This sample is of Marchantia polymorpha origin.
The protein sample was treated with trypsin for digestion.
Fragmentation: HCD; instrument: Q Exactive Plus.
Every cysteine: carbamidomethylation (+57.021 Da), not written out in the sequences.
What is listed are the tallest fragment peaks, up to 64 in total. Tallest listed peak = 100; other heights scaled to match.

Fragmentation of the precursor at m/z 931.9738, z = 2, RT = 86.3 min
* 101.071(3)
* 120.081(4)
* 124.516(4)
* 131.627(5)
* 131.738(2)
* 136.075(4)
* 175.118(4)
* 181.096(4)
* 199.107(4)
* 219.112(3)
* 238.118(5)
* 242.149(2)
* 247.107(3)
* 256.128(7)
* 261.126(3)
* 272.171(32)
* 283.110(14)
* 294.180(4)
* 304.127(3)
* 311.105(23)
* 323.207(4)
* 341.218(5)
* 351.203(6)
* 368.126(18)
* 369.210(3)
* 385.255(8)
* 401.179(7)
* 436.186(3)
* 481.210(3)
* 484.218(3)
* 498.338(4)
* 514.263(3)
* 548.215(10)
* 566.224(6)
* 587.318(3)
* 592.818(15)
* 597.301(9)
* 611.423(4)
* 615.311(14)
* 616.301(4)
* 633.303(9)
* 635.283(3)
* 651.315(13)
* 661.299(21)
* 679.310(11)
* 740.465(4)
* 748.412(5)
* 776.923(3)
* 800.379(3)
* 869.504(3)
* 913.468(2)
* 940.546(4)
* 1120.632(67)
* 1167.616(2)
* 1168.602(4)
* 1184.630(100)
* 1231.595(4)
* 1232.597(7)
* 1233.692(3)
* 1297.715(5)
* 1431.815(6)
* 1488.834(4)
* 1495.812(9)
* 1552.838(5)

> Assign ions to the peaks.
- imm Y, 136.075
- y1, 175.118
- int PT-H2O, 181.096
- int PT, 199.107
- int GPT-H2O, 238.118
- b2-CH4SO, 247.107
- int GPT, 256.128
- y2, 272.171
- a2, 283.110
- b3-CH4SO, 304.127
- b2, 311.105
- b3, 368.126
- int GPTI, 369.210
- y3, 385.255
- b4-CH4SO, 401.179
- y4, 498.338
- b5-H2O, 548.215
- b5, 566.224
- y10²⁺, 592.818
- y5, 611.423
- b6-CH4SO, 615.311
- a6, 651.315
- b6-H2O, 661.299
- b6, 679.310
- y6, 740.465
- y13²⁺, 748.412
- y14²⁺, 776.923
- y7, 869.504
- y8, 940.546
- y10-CH4SO, 1120.632
- y10, 1184.630
- y11, 1297.715
- y13-CH4SO, 1431.815
- y14-CH4SO, 1488.834
- y13, 1495.812
- y14, 1552.838

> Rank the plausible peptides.
M(ox)YGPTIPM(ox)AEEILIPR
Assignment confidence: 0.99

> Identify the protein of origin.
Amine oxidase domain-containing protein (AXG93_1988s1270, A0A176VX22), residues 387 to 402 (other genes whose proteins hold it: 1).

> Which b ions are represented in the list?
b2, b3, b5 and b6.

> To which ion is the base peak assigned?
The ion y10 accounts for m/z 1184.630: the last 10 residues (PMAEEILIPR), charge 1+.